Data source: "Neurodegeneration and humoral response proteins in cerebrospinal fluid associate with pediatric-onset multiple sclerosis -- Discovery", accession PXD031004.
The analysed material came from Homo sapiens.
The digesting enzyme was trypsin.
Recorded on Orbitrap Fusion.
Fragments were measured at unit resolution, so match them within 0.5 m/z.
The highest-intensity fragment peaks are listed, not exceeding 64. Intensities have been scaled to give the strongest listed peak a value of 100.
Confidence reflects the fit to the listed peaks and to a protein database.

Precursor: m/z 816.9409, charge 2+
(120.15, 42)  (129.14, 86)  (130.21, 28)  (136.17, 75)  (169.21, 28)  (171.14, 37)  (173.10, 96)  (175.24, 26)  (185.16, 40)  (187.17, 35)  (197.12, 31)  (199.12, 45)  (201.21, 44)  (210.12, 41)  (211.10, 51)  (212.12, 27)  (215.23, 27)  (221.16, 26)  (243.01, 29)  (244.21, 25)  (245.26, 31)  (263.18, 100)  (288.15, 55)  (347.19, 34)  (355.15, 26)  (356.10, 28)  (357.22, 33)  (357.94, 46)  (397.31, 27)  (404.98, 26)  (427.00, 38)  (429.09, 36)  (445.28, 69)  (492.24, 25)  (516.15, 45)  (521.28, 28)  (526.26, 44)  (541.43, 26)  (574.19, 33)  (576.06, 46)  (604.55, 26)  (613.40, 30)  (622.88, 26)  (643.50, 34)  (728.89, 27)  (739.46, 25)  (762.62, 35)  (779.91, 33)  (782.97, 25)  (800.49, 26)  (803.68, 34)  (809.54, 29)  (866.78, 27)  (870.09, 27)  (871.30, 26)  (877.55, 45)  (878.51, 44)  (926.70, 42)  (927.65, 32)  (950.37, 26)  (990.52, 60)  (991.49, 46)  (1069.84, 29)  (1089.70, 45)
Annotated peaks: 173.10: a2 | 129.14: y1-H2O | 445.28: b4 | 990.52: y9 | 991.49: y9 isotope | 877.55: y8 | 1089.70: y10 | 201.21: b2 | 762.62: y7 | 347.19: y3 | 521.28: y5
Peptide candidates:
1. SLEDVVIDIQSSLSK (confidence 99%)
Mods: none; Theoretical neutral mass: 1631.8618 Da; Precursor error: +3.3 ppm; Observed mass: 1631.867 Da